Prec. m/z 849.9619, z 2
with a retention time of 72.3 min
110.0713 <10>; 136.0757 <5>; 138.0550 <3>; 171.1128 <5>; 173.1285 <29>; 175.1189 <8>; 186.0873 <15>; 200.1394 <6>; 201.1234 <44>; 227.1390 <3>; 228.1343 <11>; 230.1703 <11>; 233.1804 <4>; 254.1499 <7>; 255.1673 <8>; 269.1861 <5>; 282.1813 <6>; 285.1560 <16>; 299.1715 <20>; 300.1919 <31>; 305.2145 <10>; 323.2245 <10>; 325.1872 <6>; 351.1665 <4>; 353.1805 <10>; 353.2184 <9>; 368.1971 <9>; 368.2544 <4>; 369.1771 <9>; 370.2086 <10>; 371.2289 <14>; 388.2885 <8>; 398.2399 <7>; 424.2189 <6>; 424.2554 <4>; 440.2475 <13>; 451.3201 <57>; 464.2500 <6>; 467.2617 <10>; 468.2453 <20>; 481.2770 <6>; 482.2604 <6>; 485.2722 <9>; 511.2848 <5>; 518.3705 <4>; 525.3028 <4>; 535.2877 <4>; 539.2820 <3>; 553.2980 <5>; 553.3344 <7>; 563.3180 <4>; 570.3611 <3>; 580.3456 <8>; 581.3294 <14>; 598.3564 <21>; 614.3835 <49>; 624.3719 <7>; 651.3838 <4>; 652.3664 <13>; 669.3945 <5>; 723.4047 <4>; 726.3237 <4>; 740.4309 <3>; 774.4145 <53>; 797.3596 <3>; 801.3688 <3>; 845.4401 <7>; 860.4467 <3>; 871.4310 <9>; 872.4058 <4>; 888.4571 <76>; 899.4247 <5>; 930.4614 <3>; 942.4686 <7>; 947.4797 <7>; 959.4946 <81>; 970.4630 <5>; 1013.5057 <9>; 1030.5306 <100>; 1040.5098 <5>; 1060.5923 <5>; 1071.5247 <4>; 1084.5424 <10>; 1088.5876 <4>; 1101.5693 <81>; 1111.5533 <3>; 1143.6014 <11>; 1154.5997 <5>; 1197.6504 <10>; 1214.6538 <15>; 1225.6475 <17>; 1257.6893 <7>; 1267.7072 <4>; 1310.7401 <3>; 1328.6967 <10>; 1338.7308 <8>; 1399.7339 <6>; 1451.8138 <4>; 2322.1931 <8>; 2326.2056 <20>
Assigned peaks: y1 (451.3201), y2 (614.3835), y3 (774.4145), y4 (888.4571), y5 (959.4946), y6 (1030.5306), y7 (1101.5693), y8 (1214.6538), y9 (1328.6967), y10 (1399.7339), b2 (201.1234), b3 (300.1919), b4 (371.2289), b5 (485.2722), b6 (598.3564), b7 (669.3945), b8 (740.4309), y4-NH3 (871.4310), y5-NH3 (942.4686), y6-NH3 (1013.5057), y7-NH3 (1084.5424), b3-H2O (282.1813), b4-H2O (353.2184), b5-H2O (467.2617), b5-NH3 (468.2453), b6-H2O (580.3456), b6-NH3 (581.3294), b7-H2O (651.3838), b7-NH3 (652.3664), b8-NH3 (723.4047), a2 (173.1285), a6 (570.3611), int(VA) (171.1128), int(AN) (186.0873), int(NL-CO) (200.1394), int(NL) (228.1343), int(VAN) (285.1560), int(ANL) (299.1715), int(ANLA) (370.2086), int(LVAN) (398.2399), imm(Y) (136.0757), tag ion (305.2145)
Possible sequences:
  SLVANLAAANC[Carbamidomethyl]YK[TMTpro] | 99%
Modified residues: carbamidomethylation on C11 and a TMTpro tag on K13; Chemical formula: C68[13C]7H124N18[15N]2O22S; Monoisotopic mass: 1697.9095 Da; Matched intensity: 71%; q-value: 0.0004; Protein: Adenosine kinase (Adk, Q64640); Organism: Rattus norvegicus; Observed mass: 1697.909 Da

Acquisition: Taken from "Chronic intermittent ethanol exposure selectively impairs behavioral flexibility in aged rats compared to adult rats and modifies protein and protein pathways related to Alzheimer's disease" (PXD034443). The biological material was derived from Rattus norvegicus. Proteolytic enzyme: trypsin. Tandem mass spectra were obtained on Q Exactive HF.